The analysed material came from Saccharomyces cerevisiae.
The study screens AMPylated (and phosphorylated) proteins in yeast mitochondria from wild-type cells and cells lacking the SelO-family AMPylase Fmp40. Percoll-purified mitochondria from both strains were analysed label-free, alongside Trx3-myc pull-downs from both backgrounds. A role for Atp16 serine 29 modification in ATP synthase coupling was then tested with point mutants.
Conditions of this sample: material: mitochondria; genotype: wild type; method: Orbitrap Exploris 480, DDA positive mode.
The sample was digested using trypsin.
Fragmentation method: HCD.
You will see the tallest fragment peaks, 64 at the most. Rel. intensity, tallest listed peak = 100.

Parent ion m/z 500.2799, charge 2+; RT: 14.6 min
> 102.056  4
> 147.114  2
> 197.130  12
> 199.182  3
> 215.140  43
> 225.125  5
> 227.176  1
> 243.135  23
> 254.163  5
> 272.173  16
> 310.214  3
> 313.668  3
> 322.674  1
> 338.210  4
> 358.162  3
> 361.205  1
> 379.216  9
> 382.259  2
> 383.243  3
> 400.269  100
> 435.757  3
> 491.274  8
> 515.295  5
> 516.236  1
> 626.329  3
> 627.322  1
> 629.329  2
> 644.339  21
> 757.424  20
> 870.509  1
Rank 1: ELIEDPRK
Chance of being right: 99%
Chemical formula: C43H74N12O15
Intensity explained: 88%
Cleavages seen: 6 of 7
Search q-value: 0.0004
Source protein: Dihydrolipoyllysine-residue succinyltransferase component of 2-oxoglutarate dehydrogenase complex, mitochondrial (KGD2, P19262)
Residues: 452-459
Protein's organism: Saccharomyces cerevisiae
Neutral mass: 998.545 Da
Stretches of unproven order: P6-R7
Peak labels:
147.114	y1
400.269	y3
515.295	y4
644.339	y5
322.674	y5^2
757.424	y6
379.216	y6^2
870.509	y7
435.757	y7^2
243.135	b2
382.259	y3-H2O
383.243	y3-NH3
626.329	y5-H2O
313.668	y5-H2O^2
225.125	b2-H2O
338.210	b3-H2O
102.056	a1
215.140	a2
491.274	precursor-H2O^2
199.182	int(LI-CO)
227.176	int(LI)
254.163	int(PR)
358.162	int(IED)